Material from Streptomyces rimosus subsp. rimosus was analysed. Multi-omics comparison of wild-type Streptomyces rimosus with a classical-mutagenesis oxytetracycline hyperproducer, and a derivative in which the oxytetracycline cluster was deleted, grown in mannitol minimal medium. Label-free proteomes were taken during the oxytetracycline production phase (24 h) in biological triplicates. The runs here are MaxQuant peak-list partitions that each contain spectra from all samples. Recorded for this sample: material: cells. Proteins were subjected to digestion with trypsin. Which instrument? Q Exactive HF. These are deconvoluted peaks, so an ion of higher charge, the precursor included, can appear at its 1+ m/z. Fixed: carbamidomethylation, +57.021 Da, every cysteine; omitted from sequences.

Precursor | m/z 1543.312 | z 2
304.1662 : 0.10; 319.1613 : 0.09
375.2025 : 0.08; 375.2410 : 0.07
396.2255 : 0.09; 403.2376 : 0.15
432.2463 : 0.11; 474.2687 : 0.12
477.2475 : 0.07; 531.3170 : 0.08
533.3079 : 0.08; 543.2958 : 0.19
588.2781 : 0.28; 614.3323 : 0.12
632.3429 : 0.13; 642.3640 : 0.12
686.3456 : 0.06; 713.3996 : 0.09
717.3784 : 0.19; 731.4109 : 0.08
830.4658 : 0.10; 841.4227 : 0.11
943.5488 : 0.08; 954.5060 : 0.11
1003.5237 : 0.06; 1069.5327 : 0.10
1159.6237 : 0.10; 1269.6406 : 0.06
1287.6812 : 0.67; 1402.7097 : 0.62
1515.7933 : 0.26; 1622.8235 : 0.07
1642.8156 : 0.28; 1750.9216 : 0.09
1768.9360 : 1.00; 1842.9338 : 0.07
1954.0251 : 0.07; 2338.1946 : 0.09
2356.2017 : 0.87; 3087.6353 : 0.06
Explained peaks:
- 304.1662: int(VGF)
- 319.1613: y3
- 375.2025: int(GFVA)
- 375.2410: a4
- 403.2376: b4
- 432.2463: y4
- 531.3170: y5
- 588.2781: int(PGFTGQ)
- 642.3640: b7-H2O
- 713.3996: b8-H2O
- 717.3784: y7
- 731.4109: b8
- 830.4658: y8
- 943.5488: y9
- 1159.6237: y11
- 1287.6812: y13
- 1750.9216: y18-NH3
- 2338.1946: y24-NH3
Best match: VVGFVASAPGFTGQPGVINGASELLGEVLGDK
Est. probability: 90%
Modifications: none | Chemical formula: C139H221N35O44 | Monoisotopic mass: 3084.6132 Da | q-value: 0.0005 | Species: Streptomyces rimosus | Observed mass: 3084.609 Da | Order not fixed by the main ion series: V1-F4, V5-A8, P9-N19, G20-A21, S22-E23, G26-E27, G30-K32